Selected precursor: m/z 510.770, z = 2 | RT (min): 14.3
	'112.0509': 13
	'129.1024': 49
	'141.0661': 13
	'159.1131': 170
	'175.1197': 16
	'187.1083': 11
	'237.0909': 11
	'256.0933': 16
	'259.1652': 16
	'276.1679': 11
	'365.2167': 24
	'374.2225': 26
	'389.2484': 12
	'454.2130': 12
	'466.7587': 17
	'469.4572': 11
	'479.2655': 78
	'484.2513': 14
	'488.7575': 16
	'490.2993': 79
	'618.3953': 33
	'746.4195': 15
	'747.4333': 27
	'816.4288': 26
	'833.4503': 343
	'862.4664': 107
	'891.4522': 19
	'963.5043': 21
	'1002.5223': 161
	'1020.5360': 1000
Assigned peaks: 175.1197 y1 +R; 276.1679 y2 +T; 389.2484 y3 +L; 490.2993 y4 +T; 618.3953 y5 +K; 747.4333 y6 +E; 374.2225 y6²⁺; 862.4664 y7 +D; 963.5043 y8 +T; 365.2167 y6-H2O²⁺; 141.0661 b2-H2O; 256.0933 b3-H2O; 1020.5360 prec
Peptide candidates:
#1 GTDEKTLTR, 0.99
Modified residues: none; Bond coverage: 8 of 8; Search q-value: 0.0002; Protein match: Annexin A6 (ANXA6, P08133); Position in protein: 616-624; Stretches of unproven order: none

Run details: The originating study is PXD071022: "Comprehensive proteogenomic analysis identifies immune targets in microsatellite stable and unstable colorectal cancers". The sample derives from Homo sapiens. Experimental condition: material: primary tumor tissue (colon); clinical group: gastrointestinal stromal tumor; extract: HLA class I peptides (W6/32 immunoprecipitation). The analysis was done without digesting the sample with a protease. Mass spectrometer: Orbitrap Ascend.